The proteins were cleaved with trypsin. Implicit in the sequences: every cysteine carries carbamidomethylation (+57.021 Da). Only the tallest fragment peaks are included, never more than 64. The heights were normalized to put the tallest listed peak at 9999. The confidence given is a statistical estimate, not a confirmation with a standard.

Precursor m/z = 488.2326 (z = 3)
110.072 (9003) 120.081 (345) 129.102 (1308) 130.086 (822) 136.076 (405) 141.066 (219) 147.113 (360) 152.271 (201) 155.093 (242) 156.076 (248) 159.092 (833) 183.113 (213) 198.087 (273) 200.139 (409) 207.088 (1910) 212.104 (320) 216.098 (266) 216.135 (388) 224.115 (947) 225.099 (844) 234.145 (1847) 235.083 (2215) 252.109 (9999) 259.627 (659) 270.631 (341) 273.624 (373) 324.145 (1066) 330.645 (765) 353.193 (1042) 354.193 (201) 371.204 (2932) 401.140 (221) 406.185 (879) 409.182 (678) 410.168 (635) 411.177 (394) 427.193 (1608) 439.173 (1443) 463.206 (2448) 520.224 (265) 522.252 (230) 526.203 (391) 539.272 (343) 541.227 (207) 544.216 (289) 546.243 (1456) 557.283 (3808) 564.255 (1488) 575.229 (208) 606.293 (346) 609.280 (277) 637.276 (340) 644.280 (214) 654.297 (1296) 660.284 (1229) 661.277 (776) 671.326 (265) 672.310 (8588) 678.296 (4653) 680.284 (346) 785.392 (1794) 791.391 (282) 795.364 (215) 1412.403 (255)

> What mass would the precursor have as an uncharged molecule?
M = (m/z − 1.00728) × 3 = 1461.676 Da.

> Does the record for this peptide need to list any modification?
Yes. Present: deamidation on N9.

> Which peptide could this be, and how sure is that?
HNPGGTNIN(+0.98)WHSK
ID confidence: firm
Alternative assignments: n/a

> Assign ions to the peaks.
252.109 b2, 110.072 Imm-H, 672.310 y5, 678.296 b7, 557.283 y4, 371.204 y3, 463.206 b5, 235.083 b2-NH3, 207.088 internal HS-H2O, 234.145 y2, 785.392 y6, 427.193 internal PGGTN, 564.255 b6, 546.243 b6-H2O, 439.173 internal N(+0.98)WH, 129.102 y1-H2O, 654.297 y5-H2O, 660.284 b7-H2O, 324.145 internal WH, 353.193 y3-H2O, 224.115 a2, 406.185 b4, 225.099 internal HS, 159.092 Imm-W, 130.086 y1-NH3, 330.645 b7-H2O²⁺, 411.177 internal WHS, 526.203 internal N(+0.98)WHS, 216.135 y2-H2O, 273.624 b6-H2O²⁺, 147.113 y1, 606.293 y11²⁺, 539.272 y4-H2O, 270.631 y4-NH3²⁺, 212.104 internal NP, 198.087 internal TN-H2O, 216.098 internal TN

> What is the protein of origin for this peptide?
Hop family outer membrane protein HopE (hopE, A0A0L6D671, Helicobacter pylori), residues 67 to 79 (other genes whose proteins hold it: 3).

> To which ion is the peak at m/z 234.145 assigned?
The signal at m/z 234.145 is annotated y2: the last 2 residues (SK), charge 1+.

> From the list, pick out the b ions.
b2, b4, b5, b6 and b7.